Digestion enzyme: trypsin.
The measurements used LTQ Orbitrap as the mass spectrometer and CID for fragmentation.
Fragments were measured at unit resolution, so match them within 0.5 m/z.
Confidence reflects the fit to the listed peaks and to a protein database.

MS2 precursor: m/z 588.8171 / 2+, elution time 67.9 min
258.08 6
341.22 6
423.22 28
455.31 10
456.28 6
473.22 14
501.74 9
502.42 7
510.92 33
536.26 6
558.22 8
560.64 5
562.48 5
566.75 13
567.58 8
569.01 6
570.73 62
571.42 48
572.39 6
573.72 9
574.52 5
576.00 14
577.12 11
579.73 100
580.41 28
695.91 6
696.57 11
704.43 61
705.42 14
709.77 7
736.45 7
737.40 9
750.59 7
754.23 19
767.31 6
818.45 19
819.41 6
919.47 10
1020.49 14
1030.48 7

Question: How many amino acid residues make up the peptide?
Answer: Length: 11 residues.

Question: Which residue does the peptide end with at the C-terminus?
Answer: Residue: lysine (K).

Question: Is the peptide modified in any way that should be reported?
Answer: Nope.

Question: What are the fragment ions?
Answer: b4-H2O = 341.22, y3 = 423.22, b5-H2O = 455.31, b5 = 473.22, y9-H2O++ = 501.74, y9++ = 510.92, y4 = 536.26, parent-H2O++ = 579.73, y6 = 704.43, y6 isotope = 705.42, b8-H2O = 736.45, b8-NH3 = 737.40, y7 = 818.45, y7 isotope = 819.41, y8 = 919.47, y9 = 1020.49, b10 = 1030.48

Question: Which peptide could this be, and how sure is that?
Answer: GVTTNPAIFEK, high, 99%

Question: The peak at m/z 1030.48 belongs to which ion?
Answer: At m/z 1030.48 the ion is b10, which denotes the first 10 residues (GVTTNPAIFE), charge 1+.

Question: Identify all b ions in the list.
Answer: b5 and b10.

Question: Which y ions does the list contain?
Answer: y3, y4, y6, y7, y8 and y9.